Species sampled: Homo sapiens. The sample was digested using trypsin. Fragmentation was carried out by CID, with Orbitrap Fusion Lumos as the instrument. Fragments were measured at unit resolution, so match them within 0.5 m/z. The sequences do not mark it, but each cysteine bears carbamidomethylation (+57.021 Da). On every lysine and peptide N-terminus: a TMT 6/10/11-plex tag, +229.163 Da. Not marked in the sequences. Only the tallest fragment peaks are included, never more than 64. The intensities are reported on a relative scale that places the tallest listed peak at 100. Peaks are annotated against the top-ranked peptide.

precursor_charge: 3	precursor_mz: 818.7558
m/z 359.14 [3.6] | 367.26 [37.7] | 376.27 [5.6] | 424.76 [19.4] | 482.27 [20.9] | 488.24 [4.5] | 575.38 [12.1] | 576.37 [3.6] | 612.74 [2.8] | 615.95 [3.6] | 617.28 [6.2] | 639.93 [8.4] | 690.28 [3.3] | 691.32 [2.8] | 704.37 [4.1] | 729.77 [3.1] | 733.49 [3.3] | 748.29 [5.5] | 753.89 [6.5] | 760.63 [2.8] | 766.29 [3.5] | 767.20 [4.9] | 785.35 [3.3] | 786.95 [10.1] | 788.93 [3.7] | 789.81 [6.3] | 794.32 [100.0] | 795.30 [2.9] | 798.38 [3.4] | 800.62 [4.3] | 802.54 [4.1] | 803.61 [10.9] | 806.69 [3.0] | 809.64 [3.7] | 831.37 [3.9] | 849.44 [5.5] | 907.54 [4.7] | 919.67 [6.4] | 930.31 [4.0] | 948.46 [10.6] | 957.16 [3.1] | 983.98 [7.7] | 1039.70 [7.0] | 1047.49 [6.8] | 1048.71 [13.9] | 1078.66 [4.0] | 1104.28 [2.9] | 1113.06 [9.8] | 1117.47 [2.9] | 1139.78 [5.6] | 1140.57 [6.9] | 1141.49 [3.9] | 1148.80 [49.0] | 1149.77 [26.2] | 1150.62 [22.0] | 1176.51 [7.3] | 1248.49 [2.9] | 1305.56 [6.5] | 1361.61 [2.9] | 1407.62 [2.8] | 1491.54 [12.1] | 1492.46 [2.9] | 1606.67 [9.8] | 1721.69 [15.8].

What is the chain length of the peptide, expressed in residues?
The peptide is 15 residues long.

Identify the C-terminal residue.
Residue: lysine (K).

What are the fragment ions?
b1 359.14, y2++ 367.26, y1 376.27, y3++ 424.76, y4++ 482.27, b2 488.24, y6++ 575.38, b3 617.28, y7++ 639.93, y8++ 704.37, y2 733.49, b4 748.29, y9++ 753.89, y10++ 803.61, b5-H2O 831.37, b5 849.44, y12++ 919.67, b6-H2O 930.31, b6 948.46, y13++ 983.98, b7 1047.49, y14++ 1048.71, y5 1078.66, b8 1176.51, b9 1305.56, y8 1407.62, b11 1491.54, b11 13C 1492.46, b12 1606.67, b13 1721.69

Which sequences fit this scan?
EEEMTVVEEADDDKK
Match probability: 99%
Other possibilities: nothing close

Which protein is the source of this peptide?
Beta-catenin-like protein 1 (CTNNBL1, Q8WYA6), residues 43 to 57.